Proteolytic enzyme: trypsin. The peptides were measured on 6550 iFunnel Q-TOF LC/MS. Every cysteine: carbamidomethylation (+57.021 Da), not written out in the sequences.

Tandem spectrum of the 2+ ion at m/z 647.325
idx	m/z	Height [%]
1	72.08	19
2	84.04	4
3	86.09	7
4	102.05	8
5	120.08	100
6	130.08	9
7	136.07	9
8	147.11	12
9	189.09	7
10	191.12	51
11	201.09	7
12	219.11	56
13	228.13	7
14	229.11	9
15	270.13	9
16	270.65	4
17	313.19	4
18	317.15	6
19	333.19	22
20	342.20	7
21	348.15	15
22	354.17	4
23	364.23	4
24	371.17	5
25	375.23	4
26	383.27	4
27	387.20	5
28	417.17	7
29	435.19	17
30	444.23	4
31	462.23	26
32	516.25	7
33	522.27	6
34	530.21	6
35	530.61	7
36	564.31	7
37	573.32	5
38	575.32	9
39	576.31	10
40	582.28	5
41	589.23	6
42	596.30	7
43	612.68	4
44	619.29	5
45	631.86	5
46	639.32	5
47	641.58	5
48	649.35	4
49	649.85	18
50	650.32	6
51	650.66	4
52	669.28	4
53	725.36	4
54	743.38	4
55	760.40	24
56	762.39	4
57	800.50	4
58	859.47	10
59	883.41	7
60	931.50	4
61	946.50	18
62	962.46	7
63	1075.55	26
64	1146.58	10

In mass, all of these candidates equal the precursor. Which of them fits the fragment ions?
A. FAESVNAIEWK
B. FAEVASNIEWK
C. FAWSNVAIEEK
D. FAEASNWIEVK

A; FAESVNAIEWK. b and y ion matches: 12 for A, 9 for B, 4 for C and 6 for D.

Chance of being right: 99%
Assigned peaks: y(1) = 147.11, y(2) = 333.19, y(3) = 462.23, y(4) = 575.32, y(6) = 760.40, y(7) = 859.47, y(8) = 946.50, y(9) = 1075.55, y(10) = 1146.58, b(2) = 219.11, b(3) = 348.15, b(4) = 435.19, y(3)-H2O = 444.23, y(6)-NH3 = 743.38, b(4)-H2O = 417.17, b(5)-H2O = 516.25, a(2) = 191.12, internal AE = 201.09, imm V = 72.08, imm L/I = 86.09, imm F = 120.08